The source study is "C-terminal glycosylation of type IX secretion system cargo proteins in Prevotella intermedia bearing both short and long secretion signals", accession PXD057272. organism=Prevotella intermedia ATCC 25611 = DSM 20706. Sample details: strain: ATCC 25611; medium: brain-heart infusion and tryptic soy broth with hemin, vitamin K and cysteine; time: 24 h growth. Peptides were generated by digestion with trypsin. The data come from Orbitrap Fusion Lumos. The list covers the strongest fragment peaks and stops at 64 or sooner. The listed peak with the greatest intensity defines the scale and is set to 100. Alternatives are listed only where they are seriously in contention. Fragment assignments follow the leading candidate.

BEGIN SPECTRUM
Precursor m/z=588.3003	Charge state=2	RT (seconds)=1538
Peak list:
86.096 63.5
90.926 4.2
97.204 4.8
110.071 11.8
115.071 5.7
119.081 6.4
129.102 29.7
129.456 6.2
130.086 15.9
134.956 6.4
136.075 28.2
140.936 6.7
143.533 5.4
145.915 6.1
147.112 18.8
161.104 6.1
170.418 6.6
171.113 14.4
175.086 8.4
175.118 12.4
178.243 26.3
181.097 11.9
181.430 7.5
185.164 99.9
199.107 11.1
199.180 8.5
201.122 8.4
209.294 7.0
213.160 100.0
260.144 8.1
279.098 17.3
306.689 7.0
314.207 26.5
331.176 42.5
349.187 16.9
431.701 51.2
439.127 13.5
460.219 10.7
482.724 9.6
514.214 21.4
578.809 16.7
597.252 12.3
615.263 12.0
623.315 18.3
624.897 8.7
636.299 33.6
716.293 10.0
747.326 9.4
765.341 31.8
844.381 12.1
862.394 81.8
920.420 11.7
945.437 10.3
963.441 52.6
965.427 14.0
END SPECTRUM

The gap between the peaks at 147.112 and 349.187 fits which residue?
The match is tryptophan (W) with oxidation: gap 202.075, residue mass 202.074.

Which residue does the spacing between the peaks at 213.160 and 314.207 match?
The gap amounts to 101.047; the matching residue is threonine (T) at residue mass 101.048.

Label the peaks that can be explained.
147.112 y1 | 349.187 y2 | 636.299 y5 | 765.341 y6 | 862.394 y7 | 431.701 y7^2 | 963.441 y8 | 213.160 b2 | 314.207 b3 | 129.102 y1-H2O | 130.086 y1-NH3 | 331.176 y2-H2O | 460.219 y3-H2O | 747.326 y6-H2O | 844.381 y7-H2O | 945.437 y8-H2O | 185.164 a2 | 171.113 int TP-CO | 181.097 int TP-H2O | 199.107 int TP | 201.122 int VT | 514.214 int PEGTE | 716.293 int PEGTEW(ox) | 86.096 imm L/I

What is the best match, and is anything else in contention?
IVTPEGTEW(ox)K (confidence 90%)

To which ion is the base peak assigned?
m/z: 213.160 | Ion: b2 | Description: the first 2 residues (IV), charge 1+

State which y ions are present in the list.
y1, y2, y5, y6, y7 and y8.